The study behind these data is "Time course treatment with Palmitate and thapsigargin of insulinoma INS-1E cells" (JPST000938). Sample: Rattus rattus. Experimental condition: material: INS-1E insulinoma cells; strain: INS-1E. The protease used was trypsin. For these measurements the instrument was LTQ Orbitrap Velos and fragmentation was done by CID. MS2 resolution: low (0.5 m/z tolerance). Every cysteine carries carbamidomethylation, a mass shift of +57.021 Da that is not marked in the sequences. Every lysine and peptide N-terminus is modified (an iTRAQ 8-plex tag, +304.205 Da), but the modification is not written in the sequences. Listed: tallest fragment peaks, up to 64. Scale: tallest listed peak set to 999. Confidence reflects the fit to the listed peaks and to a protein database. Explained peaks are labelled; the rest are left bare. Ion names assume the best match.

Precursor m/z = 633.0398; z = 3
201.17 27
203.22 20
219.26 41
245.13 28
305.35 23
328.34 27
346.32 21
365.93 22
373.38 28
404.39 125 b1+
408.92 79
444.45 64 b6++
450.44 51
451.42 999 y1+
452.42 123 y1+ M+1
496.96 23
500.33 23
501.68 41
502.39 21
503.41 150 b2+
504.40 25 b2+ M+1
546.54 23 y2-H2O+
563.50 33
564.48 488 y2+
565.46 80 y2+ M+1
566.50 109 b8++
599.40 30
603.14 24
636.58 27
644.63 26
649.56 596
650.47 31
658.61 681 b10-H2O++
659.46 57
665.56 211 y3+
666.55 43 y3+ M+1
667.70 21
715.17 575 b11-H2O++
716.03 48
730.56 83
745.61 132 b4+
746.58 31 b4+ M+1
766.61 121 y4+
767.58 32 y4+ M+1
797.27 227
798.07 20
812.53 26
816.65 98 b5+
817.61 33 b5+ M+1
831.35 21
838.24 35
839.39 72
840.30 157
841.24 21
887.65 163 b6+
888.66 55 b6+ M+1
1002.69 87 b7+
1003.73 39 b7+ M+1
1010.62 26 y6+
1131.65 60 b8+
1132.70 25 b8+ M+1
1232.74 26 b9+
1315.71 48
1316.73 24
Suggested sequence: VVLEAADETTLK (0.99)
Elemental formula: C70[13C]14H145N19[15N]2O27
Calculated mass: 1896.1029 Da
Bonds covered: 10 of 11
Observed mass: 1896.098 Da
Residues whose order the peaks leave open: L3-E4